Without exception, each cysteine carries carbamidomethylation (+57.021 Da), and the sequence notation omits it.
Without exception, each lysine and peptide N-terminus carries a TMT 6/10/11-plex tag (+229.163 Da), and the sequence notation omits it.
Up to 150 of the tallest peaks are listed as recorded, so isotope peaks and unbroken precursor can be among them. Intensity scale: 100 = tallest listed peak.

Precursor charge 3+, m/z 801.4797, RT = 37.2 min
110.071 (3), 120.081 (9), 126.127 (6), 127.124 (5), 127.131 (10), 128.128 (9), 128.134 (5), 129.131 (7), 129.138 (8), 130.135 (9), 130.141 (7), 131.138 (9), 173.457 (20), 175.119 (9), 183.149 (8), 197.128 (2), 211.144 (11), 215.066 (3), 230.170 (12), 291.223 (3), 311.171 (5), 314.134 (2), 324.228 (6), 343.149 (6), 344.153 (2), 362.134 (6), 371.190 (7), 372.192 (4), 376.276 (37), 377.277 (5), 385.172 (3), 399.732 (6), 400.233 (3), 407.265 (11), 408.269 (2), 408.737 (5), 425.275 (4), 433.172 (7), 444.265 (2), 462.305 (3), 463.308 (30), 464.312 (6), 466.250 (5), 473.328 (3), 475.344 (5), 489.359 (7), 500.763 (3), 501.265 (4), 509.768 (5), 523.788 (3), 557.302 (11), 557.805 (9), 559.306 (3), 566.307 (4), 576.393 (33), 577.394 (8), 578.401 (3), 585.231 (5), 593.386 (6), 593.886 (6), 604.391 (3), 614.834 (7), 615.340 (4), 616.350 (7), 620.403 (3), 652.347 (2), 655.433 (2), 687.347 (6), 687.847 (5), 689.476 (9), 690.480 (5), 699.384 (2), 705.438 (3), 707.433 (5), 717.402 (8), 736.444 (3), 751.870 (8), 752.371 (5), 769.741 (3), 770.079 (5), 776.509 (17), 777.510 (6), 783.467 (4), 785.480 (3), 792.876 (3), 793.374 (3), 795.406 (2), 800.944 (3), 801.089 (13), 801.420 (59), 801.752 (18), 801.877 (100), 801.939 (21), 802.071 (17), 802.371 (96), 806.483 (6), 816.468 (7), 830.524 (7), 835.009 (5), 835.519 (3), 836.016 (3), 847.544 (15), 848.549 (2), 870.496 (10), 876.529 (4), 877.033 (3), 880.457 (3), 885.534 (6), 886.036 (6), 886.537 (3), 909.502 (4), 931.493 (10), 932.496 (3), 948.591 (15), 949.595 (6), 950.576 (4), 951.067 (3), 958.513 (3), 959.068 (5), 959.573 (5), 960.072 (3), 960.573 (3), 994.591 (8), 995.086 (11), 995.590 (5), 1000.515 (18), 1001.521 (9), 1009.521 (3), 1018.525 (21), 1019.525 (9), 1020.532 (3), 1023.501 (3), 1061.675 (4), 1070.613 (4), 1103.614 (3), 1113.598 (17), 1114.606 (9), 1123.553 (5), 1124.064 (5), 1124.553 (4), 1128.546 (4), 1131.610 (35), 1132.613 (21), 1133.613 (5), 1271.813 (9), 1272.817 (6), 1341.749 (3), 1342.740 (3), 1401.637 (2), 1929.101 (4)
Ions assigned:
376.28 → y1
463.31 → y2
576.39 → y3
689.48 → y4
776.51 → y5
847.54 → y6
948.59 → y7
1061.68 → y8
1271.81 → y10
444.27 → b2
616.35 → b4
717.40 → b5
816.47 → b6
931.49 → b7
1018.53 → b8
1131.61 → b9
1341.75 → b11
830.52 → y6-NH3
835.01 → y14-NH3²⁺
885.53 → y15-NH3²⁺
699.38 → b5-H2O
1000.52 → b8-H2O
1113.60 → b9-H2O
1103.61 → a9
183.15 → internal-LP-CO
211.14 → internal-LP
324.23 → internal-LPL
425.28 → internal-PLIT
230.17 → intact tag
126.13 → tag reporter
127.12 → tag reporter
127.13 → tag reporter
128.13 → tag reporter
128.13 → tag reporter
129.13 → tag reporter
129.14 → tag reporter
130.14 → tag reporter
130.14 → tag reporter
131.14 → tag reporter
377.28 → y1 13C
464.31 → y2 13C
577.39 → y3 13C
578.40 → y3 13C2
690.48 → y4 13C
777.51 → y5 13C
848.55 → y6 13C
886.04 → y15-NH3²⁺ 13C
886.54 → y15-NH3²⁺ 13C2
932.50 → b7 13C
949.60 → y7 13C
1001.52 → b8-H2O 13C
1019.53 → b8 13C
1020.53 → b8 13C2
1114.61 → b9-H2O 13C
1132.61 → b9 13C
1133.61 → b9 13C2
1272.82 → y10 13C
Putative IDs: {"DVTATVDSLPLITASILSK": 0.99}
Elemental formula: C102[13C]8H190N22[15N]2O34
Theoretical neutral mass: 2401.4085 Da
Precursor error: +3.6 ppm
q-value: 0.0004
Protein match: Thymidine phosphorylase (TYMP, P19971)
Observed mass: 2401.417 Da
Residues the ladder does not order: D1-V2, T3-A4, P10-L11

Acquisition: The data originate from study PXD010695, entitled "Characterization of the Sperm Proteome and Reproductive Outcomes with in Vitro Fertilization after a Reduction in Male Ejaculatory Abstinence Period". The sample under study is from Homo sapiens. Recorded for this sample: material: sperm from semen; clinical group: normal. Digested with trypsin. Spectra from Orbitrap Fusion, fragmentation method HCD.